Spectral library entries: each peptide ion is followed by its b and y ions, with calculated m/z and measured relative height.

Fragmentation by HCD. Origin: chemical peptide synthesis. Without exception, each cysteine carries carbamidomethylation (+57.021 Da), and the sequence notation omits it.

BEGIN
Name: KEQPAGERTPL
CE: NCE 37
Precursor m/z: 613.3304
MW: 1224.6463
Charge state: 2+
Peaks
1097.559 22 "y10"
997.506 1 "b9"
968.516 19 "y9"
840.457 100 "y8"
743.405 11 "y7"
740.357 1 "b7"
672.367 10 "y6"
615.346 2 "y5"
554.293 1 "b5"
499.257 1 "b9^2"
486.303 5 "y4"
483.256 1 "b4"
448.733 1 "b8^2"
420.732 4 "y8^2"
386.203 11 "b3"
330.202 1 "y3"
258.145 6 "b2"
229.155 9 "y2"
END

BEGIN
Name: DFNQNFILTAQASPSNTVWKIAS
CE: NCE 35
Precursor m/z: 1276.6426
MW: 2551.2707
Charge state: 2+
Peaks
1560.802 12 "y15"
1459.754 14 "y14"
1260.658 21 "y12"
1189.621 31 "y11"
1102.589 44 "y10"
992.484 14 "b8"
879.400 34 "b7"
766.315 100 "b6"
619.247 36 "b5"
604.345 45 "y5"
505.204 33 "b4"
418.266 42 "y4"
377.146 19 "b3"
263.103 23 "b2"
END

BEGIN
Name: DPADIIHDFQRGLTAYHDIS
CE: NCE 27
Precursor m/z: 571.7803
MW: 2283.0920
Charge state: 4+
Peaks
943.481 1 "y16^2"
907.447 2 "b16^2"
886.939 2 "y15^2"
830.397 8 "y14^2"
825.915 2 "b15^2"
762.378 5 "b7"
761.868 9 "y13^2"
727.024 1 "b19^3"
723.696 9 "y19^3"
704.354 5 "y12^2"
691.345 100 "y18^3"
689.329 22 "b18^3"
683.331 2 "b12^2"
667.666 37 "y17^3"
650.987 14 "b17^3"
634.283 1 "y5"
630.820 2 "y11^2"
629.323 11 "y16^3"
625.319 2 "b6"
591.629 21 "y15^3"
566.791 1 "y10^2"
553.934 11 "y14^3"
512.740 3 "b9^2"
512.235 4 "b5"
493.584 1 "b13^3"
488.740 21 "y9^2"
471.220 2 "y4"
460.230 1 "y8^2"
439.206 2 "b8^2"
436.883 1 "b11^3"
399.151 6 "b4"
381.693 5 "b7^2"
353.164 1 "y6^2"
334.161 1 "y3"
284.124 11 "b3"
219.134 7 "y2"
213.087 22 "b2"
110.071 8 "immonium H"
106.050 6 "y1"
END